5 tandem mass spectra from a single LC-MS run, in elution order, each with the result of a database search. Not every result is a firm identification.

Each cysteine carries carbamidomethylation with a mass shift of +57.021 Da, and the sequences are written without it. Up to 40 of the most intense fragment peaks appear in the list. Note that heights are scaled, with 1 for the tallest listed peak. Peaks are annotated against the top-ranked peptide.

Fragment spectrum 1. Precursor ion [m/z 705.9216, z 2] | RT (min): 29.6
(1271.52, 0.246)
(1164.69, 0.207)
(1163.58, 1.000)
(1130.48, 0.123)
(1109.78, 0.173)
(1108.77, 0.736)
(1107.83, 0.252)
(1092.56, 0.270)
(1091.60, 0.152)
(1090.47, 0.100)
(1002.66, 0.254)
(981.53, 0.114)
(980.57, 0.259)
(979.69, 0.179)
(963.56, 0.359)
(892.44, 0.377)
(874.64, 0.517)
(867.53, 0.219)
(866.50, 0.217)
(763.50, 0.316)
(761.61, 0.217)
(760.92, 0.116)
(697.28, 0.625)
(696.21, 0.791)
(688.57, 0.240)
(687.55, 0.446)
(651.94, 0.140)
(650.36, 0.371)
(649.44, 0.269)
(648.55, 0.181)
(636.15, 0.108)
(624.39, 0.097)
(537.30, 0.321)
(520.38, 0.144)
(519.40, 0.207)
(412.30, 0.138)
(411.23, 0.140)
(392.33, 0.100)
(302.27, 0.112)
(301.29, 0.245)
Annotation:
y10+ 1163.58
b8+ 874.64
y7+ 892.44
y5+ 650.36
y8+ 963.56
y4+ 537.30
y6+ 763.50
y9+ 1092.56
y11++ 649.44
b9+ 1002.66
b3-H2O+ 301.29
b7+ 761.61
b5+ 519.40
y10+ 13C 1164.69
b6+ 648.55
b10+ 1130.48
y3-NH3+ 392.33
Shortlist:
1) LK[Label:13C(6)]AEAELLQQQK[Label:13C(6)] | 99%

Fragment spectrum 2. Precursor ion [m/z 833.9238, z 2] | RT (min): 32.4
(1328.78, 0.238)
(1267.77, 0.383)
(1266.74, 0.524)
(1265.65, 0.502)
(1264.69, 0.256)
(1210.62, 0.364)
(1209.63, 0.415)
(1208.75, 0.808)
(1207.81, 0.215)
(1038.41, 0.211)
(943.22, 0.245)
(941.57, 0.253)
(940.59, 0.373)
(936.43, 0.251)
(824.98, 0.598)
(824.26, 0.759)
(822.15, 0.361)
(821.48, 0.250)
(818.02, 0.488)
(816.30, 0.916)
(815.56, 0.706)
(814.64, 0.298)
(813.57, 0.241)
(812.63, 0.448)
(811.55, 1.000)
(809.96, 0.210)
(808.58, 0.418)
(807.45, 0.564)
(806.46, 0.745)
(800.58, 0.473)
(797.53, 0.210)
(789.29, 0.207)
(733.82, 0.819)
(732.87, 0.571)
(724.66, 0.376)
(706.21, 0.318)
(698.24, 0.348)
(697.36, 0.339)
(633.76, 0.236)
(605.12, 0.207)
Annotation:
b11+ 1208.75
y7+ 806.46
precursor-H2O++ 824.98
b12+ 1265.65
b11+ 13C 1209.63
y11+ 1210.62
y9+ 1038.41
Shortlist:
1) DIDLATTMFEAGK[Label:13C(6)]DK[Label:13C(6)] | 25%

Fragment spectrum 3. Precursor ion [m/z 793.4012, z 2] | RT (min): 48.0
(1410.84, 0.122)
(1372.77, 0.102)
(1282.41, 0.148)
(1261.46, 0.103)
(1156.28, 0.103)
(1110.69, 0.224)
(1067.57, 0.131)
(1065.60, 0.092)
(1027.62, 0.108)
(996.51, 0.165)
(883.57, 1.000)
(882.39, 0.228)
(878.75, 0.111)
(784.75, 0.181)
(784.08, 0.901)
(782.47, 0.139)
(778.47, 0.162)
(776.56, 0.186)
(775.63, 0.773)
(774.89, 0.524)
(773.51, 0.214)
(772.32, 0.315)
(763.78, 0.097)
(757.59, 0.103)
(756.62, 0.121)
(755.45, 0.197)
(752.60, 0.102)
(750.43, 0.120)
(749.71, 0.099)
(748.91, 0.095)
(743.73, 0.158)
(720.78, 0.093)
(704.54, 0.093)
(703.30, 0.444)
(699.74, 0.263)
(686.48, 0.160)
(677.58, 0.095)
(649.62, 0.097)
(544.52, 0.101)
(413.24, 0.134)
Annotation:
y8+ 883.57
precursor-H2O++ 784.08
b6+ 703.30
b7-H2O+ 772.32
y10+ 1110.69
y9+ 996.51
y7-H2O+ 778.47
b6-NH3+ 686.48
y3+ 413.24
b10-H2O+ 1027.62
y12+ 1372.77
Shortlist:
1) VNDFNLSPGTQPYK[Label:13C(6)] | 99%

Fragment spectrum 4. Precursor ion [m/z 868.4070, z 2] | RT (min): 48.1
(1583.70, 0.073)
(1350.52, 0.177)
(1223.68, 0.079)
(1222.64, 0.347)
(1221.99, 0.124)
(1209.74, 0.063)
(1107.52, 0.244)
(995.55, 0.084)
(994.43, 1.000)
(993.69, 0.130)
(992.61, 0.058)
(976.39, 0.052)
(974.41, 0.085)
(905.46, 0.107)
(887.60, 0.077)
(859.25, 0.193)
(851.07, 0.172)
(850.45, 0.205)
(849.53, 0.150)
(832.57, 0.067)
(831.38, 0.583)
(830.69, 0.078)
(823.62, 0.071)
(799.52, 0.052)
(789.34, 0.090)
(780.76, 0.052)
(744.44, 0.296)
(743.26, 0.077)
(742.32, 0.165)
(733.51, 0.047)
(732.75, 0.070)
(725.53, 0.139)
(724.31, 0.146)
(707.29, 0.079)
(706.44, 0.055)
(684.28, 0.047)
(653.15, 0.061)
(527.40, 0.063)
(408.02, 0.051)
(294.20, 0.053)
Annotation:
y8+ 994.43
y7+ 831.38
y10+ 1222.64
y6+ 744.44
y9+ 1107.52
precursor-H2O++ 859.25
y12+ 1350.52
b8+ 742.32
b9+ 905.46
y14++ 789.34
b10-H2O+ 974.41
y8+ 13C 995.55
y10+ 13C 1223.68
b8+ 13C 743.26
b15+ 1583.70
y13++ 732.75
y7+ 13C 832.57
y4+ 527.40
b10+ 992.61
y8-H2O+ 976.39
Shortlist:
1) ASLNGADIYSGCCTLK[Label:13C(6)] | 99%

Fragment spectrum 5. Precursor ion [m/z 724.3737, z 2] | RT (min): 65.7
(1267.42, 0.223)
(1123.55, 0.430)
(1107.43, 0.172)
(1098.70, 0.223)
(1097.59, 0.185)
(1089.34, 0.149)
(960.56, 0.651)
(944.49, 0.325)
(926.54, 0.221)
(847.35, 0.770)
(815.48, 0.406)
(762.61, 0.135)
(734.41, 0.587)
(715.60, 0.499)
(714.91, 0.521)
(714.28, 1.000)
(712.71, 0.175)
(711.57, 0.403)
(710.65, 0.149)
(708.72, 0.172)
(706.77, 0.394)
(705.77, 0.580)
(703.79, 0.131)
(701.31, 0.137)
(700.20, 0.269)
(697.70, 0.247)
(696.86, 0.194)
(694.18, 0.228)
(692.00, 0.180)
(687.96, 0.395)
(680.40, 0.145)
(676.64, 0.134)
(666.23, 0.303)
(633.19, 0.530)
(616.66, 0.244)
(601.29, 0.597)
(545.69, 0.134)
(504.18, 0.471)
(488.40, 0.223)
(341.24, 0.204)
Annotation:
b7+ 714.28
y6+ 847.35
y7+ 960.56
b6+ 601.29
y5+ 734.41
y4+ 633.19
precursor-H2O++ 714.91
y3+ 504.18
y8+ 1123.55
b8+ 815.48
b9+ 944.49
b5+ 488.40
b11+ 1267.42
b9-H2O+ 926.54
y2+ 341.24
b10+ 1107.43
Shortlist:
1) GGPIYIITEYCR[Label:13C(6)] | 99%

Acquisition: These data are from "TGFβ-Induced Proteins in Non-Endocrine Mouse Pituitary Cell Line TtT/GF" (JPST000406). The sample was sourced from Mus musculus. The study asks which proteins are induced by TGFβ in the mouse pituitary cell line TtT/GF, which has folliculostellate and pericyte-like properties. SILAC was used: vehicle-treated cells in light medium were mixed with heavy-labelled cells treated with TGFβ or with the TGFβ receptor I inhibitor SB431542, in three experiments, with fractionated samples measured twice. Cleavage enzyme: trypsin. The mass spectrometer was LTQ Orbitrap. Fragments were measured at unit resolution, so match them within 0.5 m/z.